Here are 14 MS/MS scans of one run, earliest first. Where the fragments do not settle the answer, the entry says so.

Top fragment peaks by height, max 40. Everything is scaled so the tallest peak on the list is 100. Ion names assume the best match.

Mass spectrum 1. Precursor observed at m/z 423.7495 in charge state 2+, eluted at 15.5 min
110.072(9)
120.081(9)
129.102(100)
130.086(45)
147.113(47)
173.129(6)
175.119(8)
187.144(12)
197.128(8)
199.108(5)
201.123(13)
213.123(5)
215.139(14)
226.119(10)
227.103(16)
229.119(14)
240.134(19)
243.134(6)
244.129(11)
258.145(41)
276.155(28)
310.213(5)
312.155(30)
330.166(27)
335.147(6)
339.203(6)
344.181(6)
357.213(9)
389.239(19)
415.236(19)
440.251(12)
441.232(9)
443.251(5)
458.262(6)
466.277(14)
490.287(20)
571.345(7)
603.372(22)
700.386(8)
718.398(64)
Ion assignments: [(129.102, "y1-H2O+"), (130.086, "y1-NH3+"), (147.113, "y1+"), (187.144, "int(LT-CO)"), (197.128, "int(LT-H2O)"), (201.123, "int(DL-CO)"), (215.139, "int(LT)"), (226.119, "b2-H2O+"), (227.103, "b2-NH3+"), (229.119, "int(DL)"), (243.134, "int(IE)"), (244.129, "b2+"), (258.145, "y2-H2O+"), (276.155, "y2+"), (312.155, "int(DLT-H2O)"), (330.166, "int(DLT)"), (339.203, "b3-H2O+"), (344.181, "int(TIE)"), (357.213, "b3+"), (389.239, "y3+"), (415.236, "prec-NH3++"), (440.251, "b4-H2O+"), (441.232, "b4-NH3+"), (443.251, "int(DLTI)"), (458.262, "b4+"), (490.287, "y4+"), (571.345, "b5+"), (603.372, "y5+"), (700.386, "b6+"), (718.398, "y6+")]
Top candidate: KDLTIEK
Estimated confidence: 99%
Monoisotopic mass: 845.4858 Da
Explained intensity: 88%

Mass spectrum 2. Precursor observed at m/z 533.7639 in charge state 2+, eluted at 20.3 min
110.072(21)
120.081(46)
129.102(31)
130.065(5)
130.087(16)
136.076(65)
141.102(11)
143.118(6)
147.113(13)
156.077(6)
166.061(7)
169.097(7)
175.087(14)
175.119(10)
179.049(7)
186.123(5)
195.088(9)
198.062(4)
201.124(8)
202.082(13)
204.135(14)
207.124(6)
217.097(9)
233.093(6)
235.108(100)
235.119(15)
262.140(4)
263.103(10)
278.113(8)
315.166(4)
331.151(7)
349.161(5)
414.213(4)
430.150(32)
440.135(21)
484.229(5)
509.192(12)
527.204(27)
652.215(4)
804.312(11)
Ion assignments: [(110.072, "imm(H)"), (129.102, "y1-H2O+"), (130.087, "y1-NH3+"), (136.076, "imm(Y)"), (147.113, "y1+"), (262.140, "y2+")]
Top candidate: YDYHLIDK
Estimated confidence: 40%

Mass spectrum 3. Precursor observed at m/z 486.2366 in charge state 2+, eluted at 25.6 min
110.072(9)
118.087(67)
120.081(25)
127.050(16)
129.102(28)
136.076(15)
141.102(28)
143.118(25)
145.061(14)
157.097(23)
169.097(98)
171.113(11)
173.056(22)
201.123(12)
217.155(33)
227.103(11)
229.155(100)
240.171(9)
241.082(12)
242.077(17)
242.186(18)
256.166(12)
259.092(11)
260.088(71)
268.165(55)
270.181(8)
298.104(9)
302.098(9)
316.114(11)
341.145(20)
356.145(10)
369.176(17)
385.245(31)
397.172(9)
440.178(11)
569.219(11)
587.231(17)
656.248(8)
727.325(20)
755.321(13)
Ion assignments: [(118.087, "y1+"), (145.061, "a2+"), (173.056, "b2+"), (217.155, "y2+"), (268.165, "int(VPA)"), (270.181, "y3-H2O+"), (298.104, "int(EEG-H2O)"), (302.098, "b3+"), (316.114, "int(EEG)"), (385.245, "y4+"), (569.219, "b6-H2O+"), (587.231, "b6+"), (727.325, "a8+"), (755.321, "b8+")]
Top candidate: GDEEGVPAVV
Estimated confidence: 99%
Monoisotopic mass: 970.4607 Da
Explained intensity: 34%

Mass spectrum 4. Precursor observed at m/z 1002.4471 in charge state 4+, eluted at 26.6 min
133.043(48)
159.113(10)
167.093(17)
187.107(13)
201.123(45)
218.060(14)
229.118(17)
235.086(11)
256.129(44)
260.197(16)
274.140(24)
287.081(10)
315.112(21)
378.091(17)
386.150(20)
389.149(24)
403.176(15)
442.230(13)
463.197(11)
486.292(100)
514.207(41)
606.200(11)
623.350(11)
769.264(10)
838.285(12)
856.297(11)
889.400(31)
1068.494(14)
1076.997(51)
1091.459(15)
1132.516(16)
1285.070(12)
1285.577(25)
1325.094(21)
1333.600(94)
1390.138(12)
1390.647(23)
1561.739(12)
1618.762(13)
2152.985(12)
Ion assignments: [(133.043, "imm(C(cam))"), (159.113, "int(SV-CO)"), (187.107, "int(SV)"), (201.123, "a2+"), (218.060, "int(C(cam)G)"), (229.118, "b2+"), (256.129, "int(SVS-H2O)"), (260.197, "y2+"), (274.140, "int(SVS)"), (315.112, "int(PGC(cam))"), (378.091, "int(C(cam)GC(cam))"), (386.150, "int(PGC(cam)A)"), (389.149, "b3+"), (486.292, "y4+"), (514.207, "int(PGC(cam)AQ)"), (606.200, "b5+"), (623.350, "y5+"), (769.264, "b6+"), (838.285, "b7-H2O+"), (856.297, "b7+"), (889.400, "y23+++"), (1076.997, "y18++"), (1132.516, "y19-NH3++"), (1285.070, "y22++"), (1285.577, "y22++ iso1"), (1325.094, "y23-NH3++"), (1333.600, "y23++"), (1390.138, "y24++"), (1390.647, "y24++ iso1"), (1561.739, "y14+"), (2152.985, "y18+")]
Top candidate: DLC(cam)GC(cam)YSVSSVLPGC(cam)AQPWNH(cam)GETFTC(cam)TAAHPELK
Estimated confidence: 20%
Alternative assignments: DLC(cam)GC(cam)YSVSSVLPGC(cam)AQPWNHGE(cam)TFTC(cam)TAAHPELK (10%)
These differ only in where the modification sits.

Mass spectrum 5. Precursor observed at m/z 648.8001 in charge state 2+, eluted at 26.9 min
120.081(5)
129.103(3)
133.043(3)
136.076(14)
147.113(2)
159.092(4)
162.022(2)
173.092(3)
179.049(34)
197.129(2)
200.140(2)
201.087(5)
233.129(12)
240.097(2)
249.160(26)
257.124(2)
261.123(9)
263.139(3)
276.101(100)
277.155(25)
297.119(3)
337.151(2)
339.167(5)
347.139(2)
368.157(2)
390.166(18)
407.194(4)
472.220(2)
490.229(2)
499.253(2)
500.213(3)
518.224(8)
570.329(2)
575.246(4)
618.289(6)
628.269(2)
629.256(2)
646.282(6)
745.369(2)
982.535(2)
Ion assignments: [(133.043, "imm(C(cam))"), (136.076, "imm(Y)"), (179.049, "y1+"), (197.129, "int(VP)"), (233.129, "int(PY-CO)"), (249.160, "a2+"), (257.124, "int(QGA)"), (261.123, "int(PY)"), (263.139, "int(YV)"), (276.101, "y2+"), (277.155, "b2+"), (347.139, "y3+"), (390.166, "int(PYE)"), (518.224, "int(PYEQ)"), (575.246, "int(PYEQG)"), (646.282, "int(PYEQGA)")]
Top candidate: LYVPYEQGAPC(cam)
Estimated confidence: 45%

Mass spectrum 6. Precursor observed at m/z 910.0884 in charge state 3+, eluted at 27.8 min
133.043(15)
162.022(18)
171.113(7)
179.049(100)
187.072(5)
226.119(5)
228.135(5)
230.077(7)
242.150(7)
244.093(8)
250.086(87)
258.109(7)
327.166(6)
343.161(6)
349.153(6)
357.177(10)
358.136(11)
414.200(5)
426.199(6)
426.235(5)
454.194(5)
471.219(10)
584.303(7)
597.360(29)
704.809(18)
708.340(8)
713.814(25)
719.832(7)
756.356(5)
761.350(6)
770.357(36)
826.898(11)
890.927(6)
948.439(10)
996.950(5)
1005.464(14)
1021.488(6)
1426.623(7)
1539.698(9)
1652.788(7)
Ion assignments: [(133.043, "imm(C(cam))"), (171.113, "a2+"), (179.049, "y1+"), (187.072, "int(AD)"), (226.119, "int(PGA)"), (228.135, "a3+"), (230.077, "int(DN)"), (242.150, "int(LQ)"), (244.093, "int(QD)"), (250.086, "y2+"), (258.109, "int(ADA)"), (327.166, "b4+"), (343.161, "int(DNI)"), (349.153, "y3+"), (357.177, "int(LQD)"), (358.136, "int(QDN)"), (414.200, "int(DNIA)"), (426.235, "b5+"), (471.219, "int(LQDN)"), (704.809, "b14-H2O++"), (713.814, "b14++"), (761.350, "b15-H2O++"), (770.357, "b15++"), (826.898, "b16++"), (890.927, "b17++"), (948.439, "b18++"), (996.950, "b19-NH3++"), (1005.464, "b19++"), (1021.488, "b10+"), (1426.623, "b14+"), (1539.698, "b15+"), (1652.788, "b16+")]
Top candidate: TPGAVNAC(cam)HLSC(cam)SALLQDNIADAVAC(cam)
Estimated confidence: 90%
Monoisotopic mass: 2727.2415 Da
Explained intensity: 85%

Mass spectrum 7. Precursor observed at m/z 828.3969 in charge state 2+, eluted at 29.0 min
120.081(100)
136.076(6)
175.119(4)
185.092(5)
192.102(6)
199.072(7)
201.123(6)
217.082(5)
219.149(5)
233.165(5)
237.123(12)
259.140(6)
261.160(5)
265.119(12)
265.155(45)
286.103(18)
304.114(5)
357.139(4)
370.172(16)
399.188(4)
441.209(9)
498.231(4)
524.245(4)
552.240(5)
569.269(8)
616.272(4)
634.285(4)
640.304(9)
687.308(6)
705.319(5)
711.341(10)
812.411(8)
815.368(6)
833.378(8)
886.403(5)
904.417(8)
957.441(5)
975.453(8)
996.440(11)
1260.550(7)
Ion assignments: [(120.081, "imm(F)"), (136.076, "imm(Y)"), (185.092, "int(PS)"), (199.072, "int(SE-H2O)"), (201.123, "int(SL)"), (217.082, "int(SE)"), (233.165, "int(LF-CO)"), (237.123, "a2+"), (261.160, "int(LF)"), (265.119, "b2+"), (265.155, "y2+"), (286.103, "int(SES-H2O)"), (304.114, "int(SES)"), (370.172, "int(PSGQ)"), (441.209, "int(PSGQA)"), (498.231, "int(PSGQAG)"), (616.272, "b6-H2O+"), (634.285, "b6+"), (687.308, "b7-H2O+"), (705.319, "b7+"), (815.368, "b9-H2O+"), (833.378, "b9+"), (886.403, "b10-H2O+"), (904.417, "b10+"), (957.441, "b11-H2O+"), (975.453, "b11+"), (1260.550, "b14-H2O+")]
Top candidate: YTPSGQAGAAASESLFV
Estimated confidence: 90%
Monoisotopic mass: 1654.7839 Da
Explained intensity: 79%

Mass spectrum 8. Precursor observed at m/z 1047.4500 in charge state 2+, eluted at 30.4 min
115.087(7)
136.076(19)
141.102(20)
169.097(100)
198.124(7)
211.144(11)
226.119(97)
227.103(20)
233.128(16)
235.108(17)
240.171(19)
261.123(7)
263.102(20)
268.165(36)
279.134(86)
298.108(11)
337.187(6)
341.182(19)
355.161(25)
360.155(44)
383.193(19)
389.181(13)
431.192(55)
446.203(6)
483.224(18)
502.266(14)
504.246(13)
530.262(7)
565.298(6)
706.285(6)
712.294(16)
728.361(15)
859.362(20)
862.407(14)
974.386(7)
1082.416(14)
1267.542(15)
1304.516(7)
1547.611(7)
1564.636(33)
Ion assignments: [(136.076, "imm(Y)"), (235.108, "a2+"), (263.102, "b2+"), (268.165, "int(PAV)"), (298.108, "y2+"), (360.155, "b3+"), (431.192, "b4+"), (483.224, "y4+"), (502.266, "a5+"), (530.262, "b5+"), (706.285, "int(PYSGWD)"), (712.294, "y6+"), (859.362, "y7+"), (974.386, "y8+"), (1304.516, "y11+"), (1547.611, "y13-NH3+"), (1564.636, "y13+")]
Top candidate: DFPAVPYSGWDFNDGKC(triox)K
Estimated confidence: 85%
Monoisotopic mass: 2092.8837 Da
Explained intensity: 38%

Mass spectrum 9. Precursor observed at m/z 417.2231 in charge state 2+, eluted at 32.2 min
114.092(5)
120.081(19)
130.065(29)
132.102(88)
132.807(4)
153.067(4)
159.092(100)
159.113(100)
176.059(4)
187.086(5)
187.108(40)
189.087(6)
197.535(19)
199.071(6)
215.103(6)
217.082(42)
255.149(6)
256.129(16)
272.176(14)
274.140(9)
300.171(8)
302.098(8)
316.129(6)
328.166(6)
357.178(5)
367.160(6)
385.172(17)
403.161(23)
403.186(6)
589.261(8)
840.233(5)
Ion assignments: [(114.092, "y1-H2O+"), (132.102, "y1+"), (159.092, "imm(W)"), (159.113, "a2+"), (187.108, "b2+"), (189.087, "int(SE-CO)"), (199.071, "int(SE-H2O)"), (217.082, "int(SE)"), (256.129, "b3-H2O+"), (272.176, "int(WI-CO)"), (274.140, "b3+"), (300.171, "int(WI)"), (316.129, "int(EW)"), (385.172, "b4-H2O+"), (403.161, "int(SEW)"), (403.186, "b4+"), (589.261, "b5+")]
Top candidate: SVSEWII
Estimated confidence: 98%
Monoisotopic mass: 832.4331 Da
Explained intensity: 80%

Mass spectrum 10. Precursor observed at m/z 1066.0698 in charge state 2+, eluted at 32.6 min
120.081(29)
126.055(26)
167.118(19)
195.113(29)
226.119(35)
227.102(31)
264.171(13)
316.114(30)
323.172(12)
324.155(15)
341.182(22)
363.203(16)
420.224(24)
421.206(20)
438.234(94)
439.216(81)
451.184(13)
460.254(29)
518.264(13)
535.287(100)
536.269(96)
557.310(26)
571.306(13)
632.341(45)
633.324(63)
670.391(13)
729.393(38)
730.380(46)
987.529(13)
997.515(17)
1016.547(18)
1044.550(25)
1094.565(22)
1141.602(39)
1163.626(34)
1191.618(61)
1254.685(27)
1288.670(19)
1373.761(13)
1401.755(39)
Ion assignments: [(120.081, "imm(F)"), (167.118, "int(PP-CO)"), (195.113, "int(PP)"), (226.119, "y2-H2O+"), (227.102, "y2-NH3+"), (323.172, "y3-H2O+"), (324.155, "y3-NH3+"), (341.182, "y3+"), (363.203, "int(PPPA)"), (420.224, "y4-H2O+"), (421.206, "y4-NH3+"), (438.234, "y4+"), (460.254, "int(PPPPA)"), (518.264, "y5-NH3+"), (535.287, "y5+"), (557.310, "int(PPPPPA)"), (632.341, "y6+"), (670.391, "b7+"), (729.393, "y7+"), (987.529, "b10+"), (1141.602, "b12+"), (1254.685, "b13+"), (1373.761, "a14+"), (1401.755, "b14+")]
Top candidate: IPPPPPAPYGPGIFPPPPPQP selected as M+1
Estimated confidence: 85%
Monoisotopic mass: 2129.1350 Da
Explained intensity: 56%

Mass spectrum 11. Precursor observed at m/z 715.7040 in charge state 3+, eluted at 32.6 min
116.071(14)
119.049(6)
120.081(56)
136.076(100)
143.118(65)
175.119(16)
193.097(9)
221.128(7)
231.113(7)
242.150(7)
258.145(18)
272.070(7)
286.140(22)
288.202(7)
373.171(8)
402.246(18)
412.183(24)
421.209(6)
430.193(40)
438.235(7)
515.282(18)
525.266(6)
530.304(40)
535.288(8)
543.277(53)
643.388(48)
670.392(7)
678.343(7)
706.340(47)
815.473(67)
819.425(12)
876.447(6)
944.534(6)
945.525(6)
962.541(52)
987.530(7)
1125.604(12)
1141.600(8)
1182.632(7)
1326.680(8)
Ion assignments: [(120.081, "imm(F)"), (136.076, "imm(Y)"), (143.118, "a1+"), (175.119, "y1+"), (242.150, "int(IQ)"), (258.145, "a2+"), (286.140, "b2+"), (288.202, "y2+"), (373.171, "b3+"), (402.246, "y3+"), (412.183, "b4-H2O+"), (421.209, "int(SGLY)"), (430.193, "b4+"), (515.282, "a5+"), (525.266, "b5-H2O+"), (530.304, "y4+"), (543.277, "b5+"), (643.388, "y5+"), (678.343, "a6+"), (706.340, "b6+"), (815.473, "y7+"), (819.425, "b7+"), (876.447, "b8+"), (944.534, "y8-H2O+"), (962.541, "y8+"), (1125.604, "y9+"), (1182.632, "y10+"), (1326.680, "y12+")]
Top candidate: (cam)-IDSGLYLGSGYFTAIQNLR
Estimated confidence: 75%

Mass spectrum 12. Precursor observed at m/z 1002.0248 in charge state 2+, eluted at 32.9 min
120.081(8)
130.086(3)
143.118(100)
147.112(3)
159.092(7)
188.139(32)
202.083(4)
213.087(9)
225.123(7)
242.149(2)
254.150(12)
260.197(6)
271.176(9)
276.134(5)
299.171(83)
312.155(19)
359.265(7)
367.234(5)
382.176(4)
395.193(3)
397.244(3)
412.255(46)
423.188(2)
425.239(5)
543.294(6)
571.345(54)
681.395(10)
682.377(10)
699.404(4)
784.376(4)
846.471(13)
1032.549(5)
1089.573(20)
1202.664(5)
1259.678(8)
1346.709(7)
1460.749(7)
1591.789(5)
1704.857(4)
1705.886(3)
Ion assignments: [(120.081, "imm(F)"), (130.086, "y1-NH3+"), (143.118, "a1+"), (147.112, "y1+"), (159.092, "imm(W)"), (202.083, "int(NS)"), (213.087, "int(PD)"), (242.149, "int(QL)"), (260.197, "y2+"), (271.176, "a2+"), (276.134, "int(FQ)"), (299.171, "b2+"), (312.155, "int(PDV)"), (359.265, "y3+"), (412.255, "b3+"), (425.239, "int(PDVL)"), (543.294, "b4+"), (571.345, "y5+"), (681.395, "y6-H2O+"), (682.377, "y6-NH3+"), (699.404, "y6+"), (846.471, "y7+"), (1032.549, "y8+"), (1089.573, "y9+"), (1202.664, "y10+"), (1259.678, "y11+"), (1346.709, "y12+"), (1460.749, "y13+"), (1591.789, "y14+")]
Top candidate: (cam)-IQLMNSGIGWFQPDVLK
Estimated confidence: 75%

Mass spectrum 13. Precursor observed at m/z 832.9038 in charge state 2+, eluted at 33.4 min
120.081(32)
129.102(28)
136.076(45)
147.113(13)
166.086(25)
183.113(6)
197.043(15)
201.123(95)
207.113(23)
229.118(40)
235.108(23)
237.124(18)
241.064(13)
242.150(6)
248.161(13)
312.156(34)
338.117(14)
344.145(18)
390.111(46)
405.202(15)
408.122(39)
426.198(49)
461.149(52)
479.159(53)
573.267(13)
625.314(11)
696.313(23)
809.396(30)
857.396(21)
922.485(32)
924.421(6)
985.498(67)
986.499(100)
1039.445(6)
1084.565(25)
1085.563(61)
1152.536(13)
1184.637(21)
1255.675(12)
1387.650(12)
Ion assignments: [(120.081, "imm(F)"), (136.076, "imm(Y)"), (166.086, "y1+"), (201.123, "a2+"), (229.118, "b2+"), (237.124, "y2+"), (344.145, "b3+"), (696.313, "int(PSLC(cam)TH)"), (1039.445, "b9+"), (1152.536, "b10+")]
Top candidate: DLDPSLC(cam)THLIYAF
Estimated confidence: 80%

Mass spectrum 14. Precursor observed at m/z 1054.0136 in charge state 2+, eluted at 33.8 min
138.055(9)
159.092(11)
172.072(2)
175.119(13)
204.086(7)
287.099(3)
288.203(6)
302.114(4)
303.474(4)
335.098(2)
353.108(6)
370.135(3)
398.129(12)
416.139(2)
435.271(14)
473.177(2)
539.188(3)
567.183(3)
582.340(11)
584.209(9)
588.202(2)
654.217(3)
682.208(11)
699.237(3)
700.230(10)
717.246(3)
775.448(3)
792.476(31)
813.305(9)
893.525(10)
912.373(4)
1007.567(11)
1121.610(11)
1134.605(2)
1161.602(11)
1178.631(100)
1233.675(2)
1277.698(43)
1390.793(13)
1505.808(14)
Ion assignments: [(159.092, "imm(W)"), (172.072, "int(GN)"), (175.119, "y1+"), (287.099, "int(DGN)"), (288.203, "y2+"), (302.114, "int(WD)"), (398.129, "b4-H2O+"), (416.139, "b4+"), (435.271, "y3+"), (473.177, "int(DGNW)"), (582.340, "y4+"), (584.209, "b5-H2O+"), (699.237, "b6-H2O+"), (717.246, "b6+"), (775.448, "y6-NH3+"), (792.476, "y6+"), (813.305, "b7-NH3+"), (893.525, "y7+"), (912.373, "b8-NH3+"), (1007.567, "y8+"), (1121.610, "y9+"), (1161.602, "y10-NH3+"), (1178.631, "y10+"), (1277.698, "y11+"), (1390.793, "y12+"), (1505.808, "y13+")]
Top candidate: EDGNWDLVGNNTPIFFIR
Estimated confidence: 99%
Monoisotopic mass: 2106.0171 Da
Explained intensity: 84%

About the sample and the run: Sample source (organism): Homo sapiens. The sample: material: sputum. The digesting enzyme was trypsin. Data acquired on Q Exactive HF.